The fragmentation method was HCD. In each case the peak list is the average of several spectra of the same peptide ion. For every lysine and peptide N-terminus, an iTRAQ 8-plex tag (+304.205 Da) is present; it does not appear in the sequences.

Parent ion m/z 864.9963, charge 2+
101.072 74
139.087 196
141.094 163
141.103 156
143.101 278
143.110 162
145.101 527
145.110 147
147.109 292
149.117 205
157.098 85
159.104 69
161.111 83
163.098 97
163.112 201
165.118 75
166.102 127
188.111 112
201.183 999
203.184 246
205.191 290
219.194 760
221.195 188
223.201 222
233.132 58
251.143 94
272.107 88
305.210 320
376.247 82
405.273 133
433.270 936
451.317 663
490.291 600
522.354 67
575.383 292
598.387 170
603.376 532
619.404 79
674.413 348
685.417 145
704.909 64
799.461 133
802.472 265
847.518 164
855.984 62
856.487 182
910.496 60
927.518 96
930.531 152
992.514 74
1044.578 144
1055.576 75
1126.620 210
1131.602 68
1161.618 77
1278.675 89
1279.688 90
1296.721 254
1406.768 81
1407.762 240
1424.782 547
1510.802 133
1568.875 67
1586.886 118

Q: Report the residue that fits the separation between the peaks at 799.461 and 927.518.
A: The step is 128.057; glutamine (Q) has residue mass 128.059 and matches it.

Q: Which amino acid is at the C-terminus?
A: K, lysine.

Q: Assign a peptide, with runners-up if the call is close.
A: QGIAQQNSFK
Reliability: firm, 99%
Not ruled out: none in contention

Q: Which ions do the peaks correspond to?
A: 451.317 = y1, 598.387 = y2, 685.417 = y3, 799.461 = y4, 927.518 = y5, 1055.576 = y6, 1126.620 = y7, 1296.721 = y9, 433.270 = b1, 490.291 = b2, 603.376 = b3, 674.413 = b4, 802.472 = b5, 930.531 = b6, 1044.578 = b7, 1131.602 = b8, 1278.675 = b9, 910.496 = y5-NH3, 1279.688 = y9-NH3, 405.273 = a1, 575.383 = a3, 855.984 = p-H2O²⁺, 856.487 = p-NH3²⁺, 101.072 = immonium Q, 305.210 = tag ion